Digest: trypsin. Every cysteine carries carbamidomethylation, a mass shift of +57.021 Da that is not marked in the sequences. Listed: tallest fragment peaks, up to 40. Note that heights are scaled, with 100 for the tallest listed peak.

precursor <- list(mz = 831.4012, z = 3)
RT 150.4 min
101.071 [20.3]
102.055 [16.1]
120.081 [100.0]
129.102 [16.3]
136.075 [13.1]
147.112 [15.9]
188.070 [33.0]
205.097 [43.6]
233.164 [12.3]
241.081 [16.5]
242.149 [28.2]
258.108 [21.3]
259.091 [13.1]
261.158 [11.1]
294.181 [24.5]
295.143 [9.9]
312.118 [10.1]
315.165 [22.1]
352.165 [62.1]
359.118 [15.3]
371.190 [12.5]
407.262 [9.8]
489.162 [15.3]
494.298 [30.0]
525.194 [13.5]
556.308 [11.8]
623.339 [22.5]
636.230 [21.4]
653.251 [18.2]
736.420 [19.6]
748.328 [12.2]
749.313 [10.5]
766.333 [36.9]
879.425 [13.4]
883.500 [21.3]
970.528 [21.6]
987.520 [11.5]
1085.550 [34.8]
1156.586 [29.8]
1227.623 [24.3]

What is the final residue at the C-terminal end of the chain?
The residue is lysine (K).

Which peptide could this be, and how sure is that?
  QDDFFILQEEAADSFLESIFK [high]

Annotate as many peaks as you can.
{"a1": 101.071, "Imm-E": 102.055, "Imm-F": 120.081, "y1-H2O": 129.102, "y1": 147.112, "internal FI-CO": 233.164, "internal EE-H2O": 241.081, "internal LQ": 242.149, "internal QE": 258.108, "internal EE": 259.091, "internal FI": 261.158, "y2": 294.181, "internal FF": 295.143, "b3": 359.118, "internal LQE": 371.190, "y3": 407.262, "b4-NH3": 489.162, "y4": 494.298, "internal DDFF": 525.194, "y5": 623.339, "b5-NH3": 636.230, "b5": 653.251, "y6": 736.420, "b6-H2O": 748.328, "b6-NH3": 749.313, "b6": 766.333, "b7": 879.425, "y7": 883.500, "y8": 970.528, "y9": 1085.550, "y10": 1156.586, "y11": 1227.623}